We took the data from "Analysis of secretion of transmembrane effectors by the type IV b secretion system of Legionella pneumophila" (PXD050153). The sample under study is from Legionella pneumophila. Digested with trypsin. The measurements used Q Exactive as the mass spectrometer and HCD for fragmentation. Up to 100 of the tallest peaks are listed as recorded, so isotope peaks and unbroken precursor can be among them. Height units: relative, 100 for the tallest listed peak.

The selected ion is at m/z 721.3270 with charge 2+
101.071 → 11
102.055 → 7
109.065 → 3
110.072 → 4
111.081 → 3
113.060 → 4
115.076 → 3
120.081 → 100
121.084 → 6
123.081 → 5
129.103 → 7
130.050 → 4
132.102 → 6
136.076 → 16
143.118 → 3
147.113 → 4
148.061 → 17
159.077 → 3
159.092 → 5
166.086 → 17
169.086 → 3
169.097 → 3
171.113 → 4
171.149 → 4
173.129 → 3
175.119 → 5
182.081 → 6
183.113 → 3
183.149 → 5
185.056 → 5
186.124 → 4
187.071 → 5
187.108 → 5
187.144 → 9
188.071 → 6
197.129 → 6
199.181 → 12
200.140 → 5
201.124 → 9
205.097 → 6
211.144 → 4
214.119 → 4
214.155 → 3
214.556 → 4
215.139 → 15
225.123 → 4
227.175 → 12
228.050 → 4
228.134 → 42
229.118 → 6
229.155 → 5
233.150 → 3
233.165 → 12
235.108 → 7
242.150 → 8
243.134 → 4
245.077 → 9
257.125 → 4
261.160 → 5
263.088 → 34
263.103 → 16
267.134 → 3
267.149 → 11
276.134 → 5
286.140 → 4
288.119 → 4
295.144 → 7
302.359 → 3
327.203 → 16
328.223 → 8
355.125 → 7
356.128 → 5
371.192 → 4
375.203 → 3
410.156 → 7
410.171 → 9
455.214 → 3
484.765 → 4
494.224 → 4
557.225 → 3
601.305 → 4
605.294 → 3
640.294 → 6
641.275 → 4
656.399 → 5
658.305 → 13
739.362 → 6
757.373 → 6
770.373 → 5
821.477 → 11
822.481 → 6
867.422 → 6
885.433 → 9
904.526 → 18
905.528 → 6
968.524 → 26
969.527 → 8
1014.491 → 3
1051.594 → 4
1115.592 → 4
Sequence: QLETGEVQFFDE
P(correct): 99%
Monoisotopic mass: 1440.6409 Da
Bond coverage: 8 of 11
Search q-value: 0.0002
Precursor neutral mass: 1440.639 Da
Residues whose order the peaks leave open: Q1-L2, T4-E6
Peak annotations:
101.071: a(1)
102.055: imm. E
120.081: imm. F
121.084: imm. F 13C
130.050: y(1)-H2O
148.061: y(1)
214.155: a(2)
225.123: b(2)-NH3
242.150: b(2)
245.077: y(2)-H2O
263.088: y(2)
286.140: int(GEV)
288.119: int(ETG)
371.192: b(3)
375.203: int(VQF)
410.156: y(3)
410.171: int(FFD)
455.214: b(4)-NH3
557.225: y(4)
640.294: b(6)-H2O
641.275: b(6)-NH3
658.305: b(6)
739.362: b(7)-H2O
757.373: b(7)
867.422: b(8)-H2O
885.433: b(8)
1014.491: b(9)-H2O